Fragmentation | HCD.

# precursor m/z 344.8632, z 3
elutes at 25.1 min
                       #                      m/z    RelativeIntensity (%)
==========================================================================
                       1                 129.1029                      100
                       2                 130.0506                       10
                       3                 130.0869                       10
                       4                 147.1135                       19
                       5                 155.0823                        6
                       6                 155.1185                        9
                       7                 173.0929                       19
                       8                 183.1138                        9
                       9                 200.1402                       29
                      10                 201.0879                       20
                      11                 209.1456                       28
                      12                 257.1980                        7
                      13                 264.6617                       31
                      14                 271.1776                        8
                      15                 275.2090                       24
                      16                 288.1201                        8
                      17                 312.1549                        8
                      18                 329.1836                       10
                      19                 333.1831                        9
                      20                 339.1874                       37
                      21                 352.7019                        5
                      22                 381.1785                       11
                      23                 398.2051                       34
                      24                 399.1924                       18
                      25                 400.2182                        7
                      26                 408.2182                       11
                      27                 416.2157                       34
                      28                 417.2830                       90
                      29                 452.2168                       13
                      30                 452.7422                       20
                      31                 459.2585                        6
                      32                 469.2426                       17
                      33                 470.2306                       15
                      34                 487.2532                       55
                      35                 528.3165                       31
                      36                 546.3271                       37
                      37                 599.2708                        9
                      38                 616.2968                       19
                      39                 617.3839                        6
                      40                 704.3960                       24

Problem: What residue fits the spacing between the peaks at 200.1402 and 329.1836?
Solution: Gap 129.0434: glutamate (E), residue mass 129.0426.

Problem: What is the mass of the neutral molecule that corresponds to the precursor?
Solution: The m/z less the proton mass (1.00728), all multiplied by 3, is 1031.568 Da.

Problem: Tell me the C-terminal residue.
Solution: Lysine [K].

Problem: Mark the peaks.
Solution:
y1 +K: 147.1135
y2 +K: 275.2090
y4 +AA: 417.2830
y4 2+: 209.1456
y5 +E: 546.3271
y7 +SA: 704.3960
y7 2+: 352.7019
y9 2+ +AE: 452.7422
b2 +KA: 200.1402
b3 +E: 329.1836
b4 +S: 416.2157
b5 +A: 487.2532
b6 +E: 616.2968
y1-H2O: 129.1029
y1-NH3: 130.0869
y2-H2O: 257.1980
y5-H2O: 528.3165
y5-H2O 2+: 264.6617
y8-H2O 2+: 408.2182
b2-NH3: 183.1138
b3-NH3: 312.1549
b4-H2O: 398.2051
b4-NH3: 399.1924
b5-H2O: 469.2426
b5-NH3: 470.2306
b6-NH3: 599.2708
a5: 459.2585
p-NH3 3+: 339.1874
internal AE-CO: 173.0929
internal AE: 201.0879
internal AAK: 271.1776
internal AES: 288.1201
internal EAAK: 400.2182

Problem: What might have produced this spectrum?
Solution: KAESAEAAKK 99%

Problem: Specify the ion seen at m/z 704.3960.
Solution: It is y7 at m/z 704.3960: the last 7 residues (SAEAAKK), charge 1+.

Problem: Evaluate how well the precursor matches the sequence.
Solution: Error in ppm: +6.4 (calculated m/z 344.8610).

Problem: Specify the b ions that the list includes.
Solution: b2, b3, b4, b5 and b6.

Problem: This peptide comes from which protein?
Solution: Guanylate-binding protein 2 (GBP2, P32456), residues 493 to 502.